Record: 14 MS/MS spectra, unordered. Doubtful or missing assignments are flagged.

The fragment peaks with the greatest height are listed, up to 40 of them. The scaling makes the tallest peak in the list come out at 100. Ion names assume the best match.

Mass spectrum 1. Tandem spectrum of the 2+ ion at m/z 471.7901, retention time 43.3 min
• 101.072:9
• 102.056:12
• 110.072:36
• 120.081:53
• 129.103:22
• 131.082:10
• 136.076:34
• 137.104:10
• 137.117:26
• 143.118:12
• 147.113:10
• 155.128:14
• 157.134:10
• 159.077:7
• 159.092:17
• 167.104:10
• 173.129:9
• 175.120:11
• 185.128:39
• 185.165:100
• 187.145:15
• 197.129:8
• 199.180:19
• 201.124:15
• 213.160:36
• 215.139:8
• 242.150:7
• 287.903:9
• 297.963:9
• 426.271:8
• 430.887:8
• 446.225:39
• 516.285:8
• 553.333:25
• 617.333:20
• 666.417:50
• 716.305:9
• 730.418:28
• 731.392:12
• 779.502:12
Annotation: 185.128 y1 +R(+10); 516.285 y4 +M(ox)IA; 617.333 y5 +T; 730.418 y6 +L; 213.160 b2 +VL; 553.333 y5-CH4SO; 666.417 y6-CH4SO; 779.502 y7-CH4SO; 185.165 a2
Leading candidate: VLLTM(ox)IAR(+10)
Conf.: 0.99
Calculated monoisotopic mass: 941.5607 Da | Backbone bonds with an ion: 4 of 7 | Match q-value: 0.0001

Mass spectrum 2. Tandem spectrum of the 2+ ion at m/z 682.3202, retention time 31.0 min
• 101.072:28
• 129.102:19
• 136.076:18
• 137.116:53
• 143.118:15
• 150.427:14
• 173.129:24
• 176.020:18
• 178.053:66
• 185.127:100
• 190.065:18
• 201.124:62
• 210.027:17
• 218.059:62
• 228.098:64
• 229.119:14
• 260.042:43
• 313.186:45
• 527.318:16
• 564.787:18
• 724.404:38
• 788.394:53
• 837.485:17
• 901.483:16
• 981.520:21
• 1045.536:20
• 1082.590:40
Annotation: 185.127 y1 +R(+10); 313.186 y2 +Q; 527.318 y4 +TL; 788.394 y6 +NM(ox); 901.483 y7 +L; 1045.536 y9 +GS; 218.059 b2 +GC(cam); 837.485 y7-CH4SO; 564.787 y10-H2O(2+); 190.065 a2; 101.072 immonium Q
Leading candidate: GC(cam)TGSLNM(ox)TLQR(+10)
Conf.: 0.99
Calculated monoisotopic mass: 1362.6259 Da | Backbone bonds with an ion: 7 of 11 | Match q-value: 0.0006

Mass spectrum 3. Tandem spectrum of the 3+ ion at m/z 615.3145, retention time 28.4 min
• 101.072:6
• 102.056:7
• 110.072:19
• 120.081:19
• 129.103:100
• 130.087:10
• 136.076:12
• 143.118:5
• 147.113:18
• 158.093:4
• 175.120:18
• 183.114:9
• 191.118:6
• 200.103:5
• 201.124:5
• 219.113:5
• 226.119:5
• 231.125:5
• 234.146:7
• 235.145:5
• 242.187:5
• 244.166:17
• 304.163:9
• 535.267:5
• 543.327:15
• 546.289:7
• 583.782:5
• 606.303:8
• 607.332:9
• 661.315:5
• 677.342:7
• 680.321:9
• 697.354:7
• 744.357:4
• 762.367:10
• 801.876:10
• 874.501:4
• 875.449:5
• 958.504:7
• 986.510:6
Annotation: 175.120 y1 +R; 304.163 y2 +E; 546.289 y4 +LE; 661.315 y5 +D; 762.367 y6 +T; 875.449 y7 +I; 680.321 y11(2+); 744.357 y12(2+) +K; 801.876 y13(2+) +N(deam); 242.187 b2 +LK; 158.093 y1-NH3; 102.056 immonium E; 110.072 immonium H
Leading candidate: LKN(deam)KHEAM(ox)ITDLEER
Conf.: 0.95
Calculated monoisotopic mass: 1842.9146 Da | Backbone bonds with an ion: 9 of 14 | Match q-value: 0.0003

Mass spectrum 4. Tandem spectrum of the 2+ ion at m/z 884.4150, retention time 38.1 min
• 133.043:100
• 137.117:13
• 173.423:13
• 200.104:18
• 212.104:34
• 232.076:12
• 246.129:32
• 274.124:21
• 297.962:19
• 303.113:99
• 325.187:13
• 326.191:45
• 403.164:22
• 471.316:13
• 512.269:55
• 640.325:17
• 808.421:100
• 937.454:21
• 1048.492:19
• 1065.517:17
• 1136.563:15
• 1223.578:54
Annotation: 326.191 y3 +GNK(+8); 512.269 y4 +W; 640.325 y6 +GA; 808.421 y8 +PA; 937.454 y9 +E; 1065.517 y10 +Q; 1136.563 y11 +A; 1223.578 y12 +S; 303.113 b3 +AAC(cam); 137.117 y1-H2O; 1048.492 y10-NH3; 200.104 int(AQ); 232.076 int(AC(cam)); 274.124 int(C(cam)L); 403.164 int(C(cam)LE); 133.043 immonium C(cam)
Leading candidate: AAC(cam)LESAQEPAGAWGNK(+8)
Conf.: 0.99
Calculated monoisotopic mass: 1766.8137 Da | Backbone bonds with an ion: 9 of 16 | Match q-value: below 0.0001

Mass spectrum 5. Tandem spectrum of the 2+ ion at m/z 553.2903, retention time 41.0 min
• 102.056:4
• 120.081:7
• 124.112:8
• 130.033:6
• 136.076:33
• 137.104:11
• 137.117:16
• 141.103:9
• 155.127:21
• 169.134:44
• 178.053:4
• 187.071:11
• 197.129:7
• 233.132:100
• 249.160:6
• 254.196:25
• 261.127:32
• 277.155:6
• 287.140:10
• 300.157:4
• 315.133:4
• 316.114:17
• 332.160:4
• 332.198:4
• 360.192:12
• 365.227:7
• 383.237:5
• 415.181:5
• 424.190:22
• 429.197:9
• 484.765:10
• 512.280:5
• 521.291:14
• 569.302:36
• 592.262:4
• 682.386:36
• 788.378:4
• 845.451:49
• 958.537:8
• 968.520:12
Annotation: 155.127 y1 +K(+8); 845.451 y7; 958.537 y8 +L; 261.127 b2 +M(ox)L; 360.192 b3 +V; 137.117 y1-H2O; 197.129 b2-CH4SO; 233.132 a2; 332.198 a3; 521.291 precursor-CH4SO(2+); 102.056 immonium E; 120.081 immonium F
Leading candidate: M(ox)LVDFLSEK(+8)
Conf.: 0.98
Calculated monoisotopic mass: 1104.5616 Da | Backbone bonds with an ion: 4 of 8 | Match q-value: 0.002

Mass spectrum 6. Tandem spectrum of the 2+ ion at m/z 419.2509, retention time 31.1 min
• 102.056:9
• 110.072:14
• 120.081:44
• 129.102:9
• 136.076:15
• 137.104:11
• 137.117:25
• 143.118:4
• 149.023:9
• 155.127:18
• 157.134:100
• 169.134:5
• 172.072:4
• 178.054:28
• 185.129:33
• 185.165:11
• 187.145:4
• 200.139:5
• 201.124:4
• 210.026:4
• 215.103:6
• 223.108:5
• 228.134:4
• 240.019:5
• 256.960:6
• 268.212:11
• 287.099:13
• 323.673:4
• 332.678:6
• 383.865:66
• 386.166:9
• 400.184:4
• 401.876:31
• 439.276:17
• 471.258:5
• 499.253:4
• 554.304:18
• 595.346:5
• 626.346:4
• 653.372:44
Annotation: 155.127 y1 +K(+8); 268.212 y2 +L; 439.276 y4 +GN; 554.304 y5 +D; 653.372 y6 +V; 185.129 b2 +AI; 137.117 y1-H2O; 157.134 a2; 287.099 int(DGN); 386.166 int(VDGN); 400.184 int(DGNL)
Leading candidate: AIVDGNLK(+8)
Conf.: 0.99
Calculated monoisotopic mass: 836.4847 Da | Backbone bonds with an ion: 5 of 7 | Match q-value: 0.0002

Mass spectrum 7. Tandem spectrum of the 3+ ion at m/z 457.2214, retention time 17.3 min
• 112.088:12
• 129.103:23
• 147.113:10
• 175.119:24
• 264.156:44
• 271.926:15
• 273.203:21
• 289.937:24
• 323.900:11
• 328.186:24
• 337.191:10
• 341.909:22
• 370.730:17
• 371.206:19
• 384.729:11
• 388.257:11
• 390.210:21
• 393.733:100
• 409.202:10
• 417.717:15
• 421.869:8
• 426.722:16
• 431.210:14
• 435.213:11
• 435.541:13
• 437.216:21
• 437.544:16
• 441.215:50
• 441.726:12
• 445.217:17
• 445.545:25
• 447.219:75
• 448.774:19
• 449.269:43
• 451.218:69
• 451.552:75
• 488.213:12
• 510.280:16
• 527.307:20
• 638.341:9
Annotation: -
Leading candidate: unassigned

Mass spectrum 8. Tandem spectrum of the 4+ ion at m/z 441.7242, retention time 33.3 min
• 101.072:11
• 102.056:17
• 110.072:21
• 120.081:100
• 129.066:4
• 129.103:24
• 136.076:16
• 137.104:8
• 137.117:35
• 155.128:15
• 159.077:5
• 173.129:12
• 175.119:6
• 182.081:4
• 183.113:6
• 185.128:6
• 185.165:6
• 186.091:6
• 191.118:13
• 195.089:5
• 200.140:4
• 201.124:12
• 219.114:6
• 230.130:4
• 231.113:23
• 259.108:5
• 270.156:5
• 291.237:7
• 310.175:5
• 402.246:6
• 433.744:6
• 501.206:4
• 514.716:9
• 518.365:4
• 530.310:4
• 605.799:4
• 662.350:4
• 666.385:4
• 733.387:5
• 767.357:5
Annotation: 155.128 y1 +K(+8); 291.237 y2 +K(+8); 518.365 y4 +NI; 137.117 y1-H2O; 259.108 b2-NH3; 501.206 b4-H2O; 514.716 b9-H2O(2+); 101.072 a1; 102.056 immonium E; 110.072 immonium H; 120.081 immonium F
Leading candidate: QFQDAGHFDAENIK(+8)K(+8)
Conf.: 0.60

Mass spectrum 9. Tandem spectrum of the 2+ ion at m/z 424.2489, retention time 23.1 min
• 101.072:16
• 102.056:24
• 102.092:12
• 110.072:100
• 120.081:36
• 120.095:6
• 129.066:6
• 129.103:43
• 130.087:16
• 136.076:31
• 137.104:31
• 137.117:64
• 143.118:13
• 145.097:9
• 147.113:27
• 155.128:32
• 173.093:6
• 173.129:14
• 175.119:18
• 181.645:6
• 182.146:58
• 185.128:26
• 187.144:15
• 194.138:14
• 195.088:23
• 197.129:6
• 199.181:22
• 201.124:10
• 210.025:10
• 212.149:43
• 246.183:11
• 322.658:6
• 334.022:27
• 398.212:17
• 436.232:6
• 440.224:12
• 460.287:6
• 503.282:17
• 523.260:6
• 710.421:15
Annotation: 155.128 y1 +K(+8); 212.149 y2 +G; 710.421 y7; 195.088 b2 +HG; 436.232 b4 +LQ; 523.260 b5 +S; 137.117 y1-H2O; 194.138 y2-H2O; 101.072 immonium Q; 110.072 immonium H
Leading candidate: HGLQSLGK(+8)
Conf.: 0.99
Calculated monoisotopic mass: 846.4803 Da | Backbone bonds with an ion: 6 of 7 | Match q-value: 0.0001

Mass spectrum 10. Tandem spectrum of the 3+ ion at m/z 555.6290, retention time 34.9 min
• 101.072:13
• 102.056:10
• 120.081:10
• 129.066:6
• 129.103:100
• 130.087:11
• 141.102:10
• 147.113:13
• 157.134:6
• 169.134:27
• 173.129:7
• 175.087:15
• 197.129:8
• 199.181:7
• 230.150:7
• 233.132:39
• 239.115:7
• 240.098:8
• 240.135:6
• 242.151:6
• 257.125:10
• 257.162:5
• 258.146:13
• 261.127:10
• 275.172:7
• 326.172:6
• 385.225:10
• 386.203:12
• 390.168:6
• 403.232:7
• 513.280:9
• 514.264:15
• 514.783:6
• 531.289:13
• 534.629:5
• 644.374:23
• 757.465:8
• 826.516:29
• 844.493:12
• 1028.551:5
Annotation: 147.113 y1 +K; 275.172 y2 +Q; 403.232 y3 +Q; 531.289 y4 +Q; 644.374 y5 +L; 757.465 y6 +L; 844.493 y7 +S; 261.127 b2 +M(ox)L; 390.168 b3 +E; 129.103 y1-H2O; 130.087 y1-NH3; 257.162 y2-H2O; 258.146 y2-NH3; 386.203 y3-NH3; 513.280 y4-H2O; 514.264 y4-NH3; 1028.551 y8-H2O; 514.783 y8-H2O(2+); 197.129 b2-CH4SO; 326.172 b3-CH4SO; 233.132 a2; 101.072 immonium Q; 102.056 immonium E
Leading candidate: M(ox)LETKW(ox)SLLQQQK
Conf.: 0.70

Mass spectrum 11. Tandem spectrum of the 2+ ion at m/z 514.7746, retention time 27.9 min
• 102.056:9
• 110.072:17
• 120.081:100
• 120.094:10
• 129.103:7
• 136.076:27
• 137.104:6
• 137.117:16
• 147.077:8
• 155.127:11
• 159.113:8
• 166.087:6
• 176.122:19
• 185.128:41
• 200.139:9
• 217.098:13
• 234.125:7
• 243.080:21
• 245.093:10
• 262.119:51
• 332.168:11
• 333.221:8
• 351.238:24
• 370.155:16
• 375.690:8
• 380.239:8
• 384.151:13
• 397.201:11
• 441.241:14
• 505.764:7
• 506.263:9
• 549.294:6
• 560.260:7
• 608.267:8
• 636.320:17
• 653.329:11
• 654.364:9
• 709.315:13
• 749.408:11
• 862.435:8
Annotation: 185.128 y1 +R(+10); 351.238 y2 +R(+10); 441.241 y7(2+); 262.119 b2 +FN; 549.294 y4-H2O; 749.408 y6-H2O; 245.093 b2-NH3; 234.125 a2; 505.764 precursor-H2O(2+); 506.263 precursor-NH3(2+); 120.081 immonium F
Leading candidate: FNISTDR(+10)R(+10)
Conf.: 0.99
Calculated monoisotopic mass: 1027.5314 Da | Backbone bonds with an ion: 4 of 7 | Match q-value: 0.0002

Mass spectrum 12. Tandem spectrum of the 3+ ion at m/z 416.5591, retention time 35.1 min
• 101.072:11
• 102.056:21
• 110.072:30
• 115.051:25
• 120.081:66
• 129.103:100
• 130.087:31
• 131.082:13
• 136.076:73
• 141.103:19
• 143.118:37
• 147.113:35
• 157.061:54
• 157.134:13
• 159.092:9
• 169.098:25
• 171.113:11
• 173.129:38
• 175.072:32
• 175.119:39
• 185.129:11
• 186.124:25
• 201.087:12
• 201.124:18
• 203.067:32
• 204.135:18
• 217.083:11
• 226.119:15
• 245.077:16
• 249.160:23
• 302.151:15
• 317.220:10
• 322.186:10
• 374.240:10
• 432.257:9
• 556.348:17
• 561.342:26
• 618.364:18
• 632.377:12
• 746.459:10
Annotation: 147.113 y1 +K; 317.220 y3 +GL; 561.342 y5 +PF; 746.459 y6 +K(cam); 203.067 b2 +SD; 129.103 y1-H2O; 130.087 y1-NH3; 175.072 a2; 302.151 int(PFG); 102.056 immonium E; 120.081 immonium F
Leading candidate: SDEAVK(cam)PFGLK
Conf.: 0.55

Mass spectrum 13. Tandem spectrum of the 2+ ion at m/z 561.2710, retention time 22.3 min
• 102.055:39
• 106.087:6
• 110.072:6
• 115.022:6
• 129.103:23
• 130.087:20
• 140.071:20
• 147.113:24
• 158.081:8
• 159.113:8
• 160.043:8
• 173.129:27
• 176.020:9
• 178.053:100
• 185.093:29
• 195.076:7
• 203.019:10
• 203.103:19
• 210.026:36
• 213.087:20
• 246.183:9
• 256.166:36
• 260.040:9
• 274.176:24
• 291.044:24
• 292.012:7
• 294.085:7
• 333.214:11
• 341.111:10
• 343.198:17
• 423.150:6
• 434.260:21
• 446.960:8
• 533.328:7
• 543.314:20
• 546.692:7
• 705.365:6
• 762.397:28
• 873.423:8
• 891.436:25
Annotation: 147.113 y1 +K; 246.183 y2 +V; 333.214 y3 +S; 434.260 y4 +T; 533.328 y5 +V; 705.365 y6 +D(cam); 762.397 y7 +G; 891.436 y8 +E; 129.103 y1-H2O; 130.087 y1-NH3; 873.423 y8-H2O; 213.087 b2-H2O; 102.055 a1; 203.103 a2
Leading candidate: ETEGD(cam)VTSVK
Conf.: 0.75

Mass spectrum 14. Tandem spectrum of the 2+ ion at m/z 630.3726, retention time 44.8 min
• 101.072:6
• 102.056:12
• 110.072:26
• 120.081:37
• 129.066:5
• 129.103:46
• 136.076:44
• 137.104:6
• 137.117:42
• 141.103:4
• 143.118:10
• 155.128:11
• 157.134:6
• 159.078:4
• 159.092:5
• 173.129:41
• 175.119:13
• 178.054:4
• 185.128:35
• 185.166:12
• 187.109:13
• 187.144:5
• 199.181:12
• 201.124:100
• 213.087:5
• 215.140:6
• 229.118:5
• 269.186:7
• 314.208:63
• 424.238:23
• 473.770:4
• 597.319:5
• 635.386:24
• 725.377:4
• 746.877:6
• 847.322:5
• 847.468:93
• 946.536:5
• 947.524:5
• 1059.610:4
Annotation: 185.128 y1 +R(+10); 635.386 y5; 847.468 y7 +PD; 424.238 y7(2+); 946.536 y8 +V; 473.770 y8(2+); 201.124 b2 +SL; 314.208 b3 +L; 173.129 a2; 187.144 int(IT-CO); 213.087 int(PD); 215.140 int(IT); 110.072 immonium H
Leading candidate: SLLVPDHVITR(+10)
Conf.: 0.99
Calculated monoisotopic mass: 1258.7273 Da | Backbone bonds with an ion: 5 of 10 | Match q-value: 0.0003

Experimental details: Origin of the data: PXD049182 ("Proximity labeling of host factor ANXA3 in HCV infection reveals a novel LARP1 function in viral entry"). Experimental condition: organism: Homo sapiens; hepatitis C virus; strain: Huh7.5; material: cell lysate streptavidin pull-down; extract: biotinylated proteins, streptavidin enrichment, in-gel trypsin digest. Proteins were subjected to digestion with trypsin. The peptide ions were fragmented by HCD; the mass spectrometer was Q Exactive.